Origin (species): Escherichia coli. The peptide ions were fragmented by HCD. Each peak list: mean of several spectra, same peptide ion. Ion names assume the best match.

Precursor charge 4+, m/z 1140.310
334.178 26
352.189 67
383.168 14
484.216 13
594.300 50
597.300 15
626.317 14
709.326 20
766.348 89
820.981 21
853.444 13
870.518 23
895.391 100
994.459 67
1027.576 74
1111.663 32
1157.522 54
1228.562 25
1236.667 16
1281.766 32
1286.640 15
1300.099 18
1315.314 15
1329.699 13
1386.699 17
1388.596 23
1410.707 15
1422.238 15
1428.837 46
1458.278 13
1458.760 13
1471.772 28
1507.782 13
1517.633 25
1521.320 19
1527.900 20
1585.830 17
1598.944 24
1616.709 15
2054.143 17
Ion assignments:
334.178 → internal AYV
383.168 → b6-H2O
484.216 → b7-H2O
594.300 → y5
597.300 → b8-H2O
709.326 → y6
766.348 → y7
895.391 → y8
994.459 → y9
1157.522 → y10
1228.562 → y11
1236.667 → b26++
1315.314 → y37+++
1329.699 → b28++
1386.699 → y39+++
1388.596 → y12
1422.238 → b30++
1471.772 → b31++
1517.633 → y13
1521.320 → b32++
1585.830 → b33++
1616.709 → y14
Proposed peptide: AGGGSATLSMGQAAARFGLSLVRALQGEQGVVEC[Carbamidomethyl]AYVEGDGQYAR - 90%
Mods: carbamidomethylation on C34
Formula: C193H309N59O65S2
Explained intensity: 59%
Backbone bonds with an ion: 15 of 44
Organism: Escherichia coli